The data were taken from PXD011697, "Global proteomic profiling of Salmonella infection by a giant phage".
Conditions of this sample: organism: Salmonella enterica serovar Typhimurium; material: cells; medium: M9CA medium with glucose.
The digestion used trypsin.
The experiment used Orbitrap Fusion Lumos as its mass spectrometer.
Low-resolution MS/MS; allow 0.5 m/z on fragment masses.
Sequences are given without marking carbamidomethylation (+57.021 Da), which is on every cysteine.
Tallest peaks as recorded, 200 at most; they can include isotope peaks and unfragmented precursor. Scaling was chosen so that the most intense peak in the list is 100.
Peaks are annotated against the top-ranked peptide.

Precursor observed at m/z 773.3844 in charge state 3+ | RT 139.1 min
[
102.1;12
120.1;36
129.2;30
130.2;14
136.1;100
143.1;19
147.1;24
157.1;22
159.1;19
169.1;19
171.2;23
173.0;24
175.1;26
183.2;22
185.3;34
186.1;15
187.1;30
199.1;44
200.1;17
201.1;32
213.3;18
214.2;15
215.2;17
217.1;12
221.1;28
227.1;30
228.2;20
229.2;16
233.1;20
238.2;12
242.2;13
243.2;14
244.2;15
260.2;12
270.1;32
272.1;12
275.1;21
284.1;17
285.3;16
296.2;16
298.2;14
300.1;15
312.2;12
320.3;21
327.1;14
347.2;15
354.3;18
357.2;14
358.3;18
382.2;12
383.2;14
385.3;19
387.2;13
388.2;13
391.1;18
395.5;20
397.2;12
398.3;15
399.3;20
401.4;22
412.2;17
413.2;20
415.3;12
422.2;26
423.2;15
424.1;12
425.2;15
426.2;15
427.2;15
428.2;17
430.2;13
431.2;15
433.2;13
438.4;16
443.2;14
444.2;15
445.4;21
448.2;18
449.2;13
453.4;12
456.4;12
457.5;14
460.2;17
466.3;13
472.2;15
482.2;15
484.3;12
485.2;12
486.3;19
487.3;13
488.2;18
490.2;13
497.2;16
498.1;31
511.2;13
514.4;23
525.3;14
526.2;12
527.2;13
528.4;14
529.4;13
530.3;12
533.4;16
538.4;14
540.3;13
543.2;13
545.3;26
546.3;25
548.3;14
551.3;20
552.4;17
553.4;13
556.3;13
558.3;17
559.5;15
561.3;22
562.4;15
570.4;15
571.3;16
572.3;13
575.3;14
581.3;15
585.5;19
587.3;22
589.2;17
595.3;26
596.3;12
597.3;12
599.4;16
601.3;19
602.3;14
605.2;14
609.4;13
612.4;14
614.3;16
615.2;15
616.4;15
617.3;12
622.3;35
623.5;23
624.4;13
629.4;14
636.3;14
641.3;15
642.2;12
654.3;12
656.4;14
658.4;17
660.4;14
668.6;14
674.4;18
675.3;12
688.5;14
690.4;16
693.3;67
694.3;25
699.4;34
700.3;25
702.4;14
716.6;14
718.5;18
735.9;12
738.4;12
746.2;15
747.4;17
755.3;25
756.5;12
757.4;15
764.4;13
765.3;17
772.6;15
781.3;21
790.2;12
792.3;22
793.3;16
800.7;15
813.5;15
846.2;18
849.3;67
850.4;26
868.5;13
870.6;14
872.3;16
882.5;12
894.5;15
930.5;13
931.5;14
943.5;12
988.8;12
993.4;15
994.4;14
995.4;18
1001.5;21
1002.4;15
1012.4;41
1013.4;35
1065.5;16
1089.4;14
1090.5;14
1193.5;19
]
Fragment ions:
| m/z | ion |
|---|---|
| 120.1 | imm F |
| 136.1 | imm Y |
| 147.1 | y(1) |
| 221.1 | b(2) |
| 275.1 | y(3) |
| 422.2 | y(4) |
| 433.2 | b(4) |
| 472.2 | b(5)-18 |
| 490.2 | b(5) |
| 551.3 | y(5) |
| 589.2 | b(6) |
| 597.3 | b(12)^2 |
| 622.3 | y(6) |
| 693.3 | y(7) |
| 694.3 | y(7) M+1 |
| 813.5 | b(16)^2 |
| 849.3 | y(9) or b(17)^2 |
| 943.5 | y(19)^2 |
| 1012.4 | y(10) |
| 1065.5 | b(10) |
| 1193.5 | b(12) |
Best match: YGVLGVEM[+15.9949]EAAGIYGVAAEFGAK
How sure: high, 99%
Modified residues: oxidation on M8
Monoisotopic mass: 2317.1300 Da
Precursor error: +0.6 ppm
Bonds covered: 13 of 22
Order not fixed by the main ion series: Y1-G2, V3-L4, E7-A10, A11-G12, Y14-V16, G21-A22